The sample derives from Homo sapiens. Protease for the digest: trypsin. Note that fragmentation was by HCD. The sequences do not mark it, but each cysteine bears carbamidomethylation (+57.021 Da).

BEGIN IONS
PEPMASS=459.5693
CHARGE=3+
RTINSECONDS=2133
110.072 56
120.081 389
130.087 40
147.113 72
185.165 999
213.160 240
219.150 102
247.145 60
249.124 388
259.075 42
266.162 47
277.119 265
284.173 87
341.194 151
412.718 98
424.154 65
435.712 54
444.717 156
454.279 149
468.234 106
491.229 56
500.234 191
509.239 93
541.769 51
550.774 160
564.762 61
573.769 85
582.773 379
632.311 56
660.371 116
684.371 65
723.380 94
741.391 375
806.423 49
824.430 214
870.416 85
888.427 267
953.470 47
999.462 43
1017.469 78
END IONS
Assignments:
y1 +K: 147.113
y2 +H: 284.173
y3 +G: 341.194
y4 +L: 454.279
y6 +TE: 684.371
y7 +G: 741.391
y8 +M(ox): 888.427
y8^2: 444.717
y9 +E: 1017.469
y9^2: 509.239
y10^2 +F: 582.773
y11^2 +V: 632.311
b2 +LV: 213.160
y1-NH3: 130.087
y2-H2O: 266.162
y7-H2O: 723.380
y8-CH4SO: 824.430
y8-H2O: 870.416
y8-CH4SO^2: 412.718
y8-H2O^2: 435.712
y9-CH4SO: 953.470
y9-H2O: 999.462
y9-H2O^2: 500.234
y10-CH4SO^2: 550.774
y10-H2O^2: 573.769
a2: 185.165
internal VF-CO: 219.150
internal VF: 247.145
internal FE-CO: 249.124
internal FE: 277.119
internal FEM(ox): 424.154
imm H: 110.072
imm F: 120.081
Hits:
#1 LVFEM(ox)GTELGHK - confident
Theoretical neutral mass: 1375.6806 Da
Mass error: +4.0 ppm
Intensity explained: 92%
Cleavages seen: 10 of 11
From protein: Antizyme inhibitor 2 (AZIN2, Q96A70)
Residues: 218-229
Organism: Homo sapiens
Precursor neutral mass: 1375.686 Da
Order not shown by the fragments: T7-E8